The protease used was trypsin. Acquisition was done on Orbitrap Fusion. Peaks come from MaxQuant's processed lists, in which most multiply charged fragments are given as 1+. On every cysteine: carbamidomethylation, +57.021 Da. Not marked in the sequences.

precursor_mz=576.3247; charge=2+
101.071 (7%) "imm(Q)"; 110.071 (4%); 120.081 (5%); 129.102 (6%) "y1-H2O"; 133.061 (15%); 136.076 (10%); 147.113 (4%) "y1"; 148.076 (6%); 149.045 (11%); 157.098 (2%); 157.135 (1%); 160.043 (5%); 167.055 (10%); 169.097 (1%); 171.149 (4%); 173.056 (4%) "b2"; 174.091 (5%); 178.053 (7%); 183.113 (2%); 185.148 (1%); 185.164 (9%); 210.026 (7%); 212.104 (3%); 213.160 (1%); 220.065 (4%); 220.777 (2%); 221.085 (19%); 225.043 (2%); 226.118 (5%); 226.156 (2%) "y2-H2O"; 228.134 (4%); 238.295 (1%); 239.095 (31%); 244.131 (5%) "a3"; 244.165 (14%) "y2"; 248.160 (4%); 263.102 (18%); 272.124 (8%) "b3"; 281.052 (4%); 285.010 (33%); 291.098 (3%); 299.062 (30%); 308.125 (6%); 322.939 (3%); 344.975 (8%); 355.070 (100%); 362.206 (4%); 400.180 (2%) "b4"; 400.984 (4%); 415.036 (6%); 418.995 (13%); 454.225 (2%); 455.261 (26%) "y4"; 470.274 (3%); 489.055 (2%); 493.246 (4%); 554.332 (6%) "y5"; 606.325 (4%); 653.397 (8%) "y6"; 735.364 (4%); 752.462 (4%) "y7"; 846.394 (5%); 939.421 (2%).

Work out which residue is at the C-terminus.
Lysine [K].

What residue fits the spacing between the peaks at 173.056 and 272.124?
Delta = 99.068; match: valine (V) (residue mass 99.068).

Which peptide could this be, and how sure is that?
DGVQVVVPNPK
Estimated confidence: 0.99
Not ruled out: none in contention